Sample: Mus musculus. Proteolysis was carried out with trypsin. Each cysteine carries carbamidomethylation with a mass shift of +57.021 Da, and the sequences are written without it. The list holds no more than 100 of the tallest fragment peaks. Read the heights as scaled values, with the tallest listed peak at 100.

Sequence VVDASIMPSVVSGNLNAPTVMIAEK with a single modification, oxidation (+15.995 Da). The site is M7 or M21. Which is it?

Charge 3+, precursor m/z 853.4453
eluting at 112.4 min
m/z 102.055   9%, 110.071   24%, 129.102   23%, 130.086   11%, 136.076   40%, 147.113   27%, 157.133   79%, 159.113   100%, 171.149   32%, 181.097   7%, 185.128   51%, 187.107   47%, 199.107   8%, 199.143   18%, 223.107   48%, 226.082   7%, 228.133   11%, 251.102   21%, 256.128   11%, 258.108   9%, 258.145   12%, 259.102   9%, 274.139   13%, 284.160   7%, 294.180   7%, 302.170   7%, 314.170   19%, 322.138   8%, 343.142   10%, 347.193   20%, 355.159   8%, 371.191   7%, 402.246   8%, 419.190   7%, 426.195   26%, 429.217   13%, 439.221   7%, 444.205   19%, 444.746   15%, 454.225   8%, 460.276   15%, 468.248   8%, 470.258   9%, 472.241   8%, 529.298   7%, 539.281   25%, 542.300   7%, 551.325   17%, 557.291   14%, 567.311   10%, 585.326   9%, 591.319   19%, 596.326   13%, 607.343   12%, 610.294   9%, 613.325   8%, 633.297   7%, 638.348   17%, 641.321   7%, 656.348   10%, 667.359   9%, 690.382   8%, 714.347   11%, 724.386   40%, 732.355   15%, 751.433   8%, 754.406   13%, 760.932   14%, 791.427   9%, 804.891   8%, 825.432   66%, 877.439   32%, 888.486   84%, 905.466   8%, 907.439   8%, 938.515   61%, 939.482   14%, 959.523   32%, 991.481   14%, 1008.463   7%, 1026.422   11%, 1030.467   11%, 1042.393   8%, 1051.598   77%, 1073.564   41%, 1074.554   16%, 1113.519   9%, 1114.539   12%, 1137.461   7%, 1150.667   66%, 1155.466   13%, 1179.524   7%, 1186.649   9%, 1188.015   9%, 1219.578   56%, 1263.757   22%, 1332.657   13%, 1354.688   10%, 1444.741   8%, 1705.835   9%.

Placement on M7 fits y(8)+ at 888.486, y(9)+ at 959.523 and y(10)+ at 1073.564; placement on M21 does not. Answer: M7 (VVDASIM[Oxidation]PSVVSGNLNAPTVMIAEK).

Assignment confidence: firm, 99%
Peak annotations:
888.49 → y(8)+
1073.56 → y(10)+
959.52 → y(9)+
171.15 → a(2)+
147.11 → y(1)+
129.10 → y(1)-H2O+
347.19 → y(3)+
314.17 → b(3)+
591.32 → y(5)+
199.14 → b(2)+
732.36 → b(7)+
444.75 → y(8)++
460.28 → y(4)+
429.22 → internal PTVM
258.15 → y(2)-H2O+
714.35 → b(7)-H2O+
130.09 → y(1)-NH3+
567.31 → b(6)-H2O+
470.26 → internal PSVVS
791.43 → y(7)+
259.10 → internal SGN
1186.65 → y(11)+
585.33 → b(6)+
102.06 → Imm-E
454.23 → b(5)-H2O+
1444.74 → y(14)+
905.47 → y(18)-NH3++
472.24 → b(5)+
690.38 → y(6)+
542.30 → internal PTVMI
284.16 → internal PSV
Apparently also in the isolation window: SVAGEIVLITGAGHGIGR [z=2] - b(2)+ 187.11, y(4)+ 402.25, b(5)+ 444.21, b(6)+ 557.29, y(6)+ 596.33, y(7)+ 667.36, y(8)+ 724.39, y(9)+ 825.43, y(10)+ 938.52, y(11)+ 1051.60, y(12)+ 1150.67, y(13)+ 1263.76